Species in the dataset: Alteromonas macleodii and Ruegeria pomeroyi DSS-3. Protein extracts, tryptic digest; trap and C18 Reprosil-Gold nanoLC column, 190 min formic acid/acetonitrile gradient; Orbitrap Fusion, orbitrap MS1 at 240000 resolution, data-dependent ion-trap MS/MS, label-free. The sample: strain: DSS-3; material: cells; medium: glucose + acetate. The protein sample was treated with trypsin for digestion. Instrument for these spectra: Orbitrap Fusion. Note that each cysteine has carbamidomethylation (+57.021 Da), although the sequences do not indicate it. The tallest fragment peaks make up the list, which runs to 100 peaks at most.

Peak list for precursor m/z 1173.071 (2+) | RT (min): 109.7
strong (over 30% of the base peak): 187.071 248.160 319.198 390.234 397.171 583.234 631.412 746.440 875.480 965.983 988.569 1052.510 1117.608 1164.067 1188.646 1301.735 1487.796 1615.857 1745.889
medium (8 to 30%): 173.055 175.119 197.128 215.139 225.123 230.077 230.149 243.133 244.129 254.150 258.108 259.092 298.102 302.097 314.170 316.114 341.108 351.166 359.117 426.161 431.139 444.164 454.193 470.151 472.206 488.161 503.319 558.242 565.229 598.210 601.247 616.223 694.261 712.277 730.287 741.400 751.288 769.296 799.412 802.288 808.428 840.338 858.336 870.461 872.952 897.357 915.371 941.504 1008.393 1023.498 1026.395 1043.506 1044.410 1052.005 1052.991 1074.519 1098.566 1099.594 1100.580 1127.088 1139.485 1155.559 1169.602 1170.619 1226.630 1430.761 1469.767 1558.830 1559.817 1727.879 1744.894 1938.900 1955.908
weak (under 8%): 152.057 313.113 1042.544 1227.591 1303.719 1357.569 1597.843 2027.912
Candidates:
1) ELGDGEEGAGEIAELEDKIAATK, secure
Matched intensity: 78% | Bonds covered: 20 of 22 | Neutral mass: 2344.127 Da
Identified fragments: 173.055 = int GD; 187.071 = int GE; 215.139 = a(2); 225.123 = b(2)-H2O; 230.077 = int GDG; 230.149 = y(2)-H2O; 243.133 = b(2); 244.129 = int DK; 248.160 = y(2); 258.108 = int EGA; 259.092 = int EE; 298.102 = int GEE-H2O; 302.097 = int DGE; 314.170 = int EIA; 316.114 = int GEE; 319.198 = y(3); 359.117 = int GDGE; 390.234 = y(4); 397.171 = b(4)-H2O; 431.139 = int DGEE; 454.193 = b(5)-H2O; 472.206 = b(5); 503.319 = y(5); 583.234 = b(6)-H2O; 601.247 = b(6); 631.412 = y(6); 712.277 = b(7)-H2O; 730.287 = b(7); 746.440 = y(7); 769.296 = b(8)-H2O; 808.428 = y(16)++; 840.338 = b(9)-H2O; 872.952 = y(17)++; 875.480 = y(8); 897.357 = b(10)-H2O; 915.371 = b(10); 965.983 = y(19)++; 988.569 = y(9); 1023.498 = y(20)++; 1026.395 = b(11)-H2O; 1044.410 = b(11); 1052.005 = y(21)++; 1052.510 = y(21)++ M+1; 1099.594 = y(10)-H2O; 1100.580 = y(10)-NH3; 1117.608 = y(10); 1139.485 = b(12)-H2O; 1164.067 = precursor-H2O++; 1188.646 = y(11); 1301.735 = y(12); 1357.569 = b(14); 1430.761 = y(13); 1469.767 = y(14)-H2O; 1487.796 = y(14); 1558.830 = y(15); 1597.843 = y(16)-H2O; 1615.857 = y(16); 1727.879 = y(17)-NH3; 1744.894 = y(17); 1745.889 = y(17) M+1; 1938.900 = b(19)-NH3; 1955.908 = b(19)